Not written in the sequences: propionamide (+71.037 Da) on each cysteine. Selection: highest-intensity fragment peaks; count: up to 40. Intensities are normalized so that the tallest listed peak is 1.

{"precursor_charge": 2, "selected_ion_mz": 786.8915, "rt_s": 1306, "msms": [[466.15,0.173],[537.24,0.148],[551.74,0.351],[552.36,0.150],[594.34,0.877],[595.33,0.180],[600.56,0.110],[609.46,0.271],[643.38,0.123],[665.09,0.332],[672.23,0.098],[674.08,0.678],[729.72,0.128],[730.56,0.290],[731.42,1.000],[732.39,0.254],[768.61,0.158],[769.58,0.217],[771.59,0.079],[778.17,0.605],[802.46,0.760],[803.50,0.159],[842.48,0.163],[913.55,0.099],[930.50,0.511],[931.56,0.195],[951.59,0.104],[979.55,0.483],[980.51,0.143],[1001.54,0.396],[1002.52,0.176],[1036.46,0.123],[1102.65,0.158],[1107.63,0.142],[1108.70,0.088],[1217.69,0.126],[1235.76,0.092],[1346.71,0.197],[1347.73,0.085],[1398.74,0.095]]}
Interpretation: IIEDTAQAHGAQYR (99%)
Precursor error: -0.5 ppm
Explained intensity: 88%
Bonds covered: 13 of 13
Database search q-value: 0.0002
Measured neutral mass: 1571.768 Da
Residues whose order the peaks leave open: none
Annotation:
731.42: y6
594.34: y5
802.46: y7
674.08: y12++
778.17: p-H2O++
930.50: y8
979.55: b9
1001.54: y9
551.74: y10++
730.56: y13++
609.46: y11++ or b12-H2O++
732.39: y6 isotope
1346.71: y12
931.56: y8 isotope
595.33: y5 isotope
1002.52: y9 isotope
466.15: y3 or y8++
842.48: b8
803.50: y7 isotope
1102.65: y10
537.24: y4
980.51: b9 isotope
1107.63: b11
1217.69: y11
643.38: b6
1036.46: b10
913.55: y8-NH3
1398.74: b13
1235.76: b12
1108.70: b11 isotope
1347.73: y12 isotope
771.59: b7

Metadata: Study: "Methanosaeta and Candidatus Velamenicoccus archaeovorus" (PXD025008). Differential ultracentrifugation (10 000 S and 100 S), protein extraction, SDS-PAGE with 10 slices per lane, in-gel trypsin digestion, C18 ZipTip cleanup, Easy-nLC II nano-HPLC with LTQ Orbitrap Velos MS/MS. The sample: run type: fraction series; organism: Methanosaeta and Candidatus Velamenicoccus archaeovorus (enrichment culture); material: cells; medium: methanogenic medium with limonene as carbon source; extract: 10 000 S pellet (10kS cells); fraction: gel slice 02. Protease for the digest: trypsin. Tandem mass spectra were obtained on LTQ Orbitrap Velos by means of CID fragmentation. Fragment m/z values are accurate only to about 0.5.